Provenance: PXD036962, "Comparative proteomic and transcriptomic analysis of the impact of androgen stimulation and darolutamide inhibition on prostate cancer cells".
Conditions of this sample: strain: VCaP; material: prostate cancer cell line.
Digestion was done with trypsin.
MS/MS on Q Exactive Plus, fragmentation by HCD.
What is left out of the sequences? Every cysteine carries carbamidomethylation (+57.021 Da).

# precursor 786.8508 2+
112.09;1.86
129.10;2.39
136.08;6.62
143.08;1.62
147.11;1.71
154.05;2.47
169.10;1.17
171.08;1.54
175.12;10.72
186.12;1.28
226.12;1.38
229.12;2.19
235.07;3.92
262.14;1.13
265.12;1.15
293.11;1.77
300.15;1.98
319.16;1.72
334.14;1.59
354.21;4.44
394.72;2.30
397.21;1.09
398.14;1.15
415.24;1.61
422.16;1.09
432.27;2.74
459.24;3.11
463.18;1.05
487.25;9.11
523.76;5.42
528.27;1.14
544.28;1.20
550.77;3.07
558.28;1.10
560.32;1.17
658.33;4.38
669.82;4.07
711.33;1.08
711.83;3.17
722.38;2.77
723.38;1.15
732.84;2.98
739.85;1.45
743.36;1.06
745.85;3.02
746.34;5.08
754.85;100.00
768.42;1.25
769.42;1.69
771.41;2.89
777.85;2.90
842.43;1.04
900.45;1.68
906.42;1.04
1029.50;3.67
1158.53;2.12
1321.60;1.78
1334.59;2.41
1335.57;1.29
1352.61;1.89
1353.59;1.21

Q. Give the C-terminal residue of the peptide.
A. Arginine, symbol R.

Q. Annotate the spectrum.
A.
mz,ion
175.12,y1 +R
432.27,y3 +TR
394.72,y6++ +INE
459.24,y7++ +E
523.76,y8++ +E
669.82,y10++ +YE
235.07,b2 +SM(+15.99)
398.14,b3 +Y
415.24,y3-NH3
544.28,y4-NH3
658.33,y5-NH3
771.41,y6-NH3
900.45,y7-NH3
1029.50,y8-NH3
1158.53,y9-NH3
1321.60,y10-NH3
171.08,b2-CH4SO
334.14,b3-CH4SO
463.18,b4-CH4SO
1334.59,b11-CH4SO
754.85,prec-CH4SO++
777.85,prec-H2O++
422.16,internal YEE
112.09,Imm-R-NH3
136.08,Imm-Y

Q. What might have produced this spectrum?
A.
1) SM(+15.99)YEEEINETRR (99%)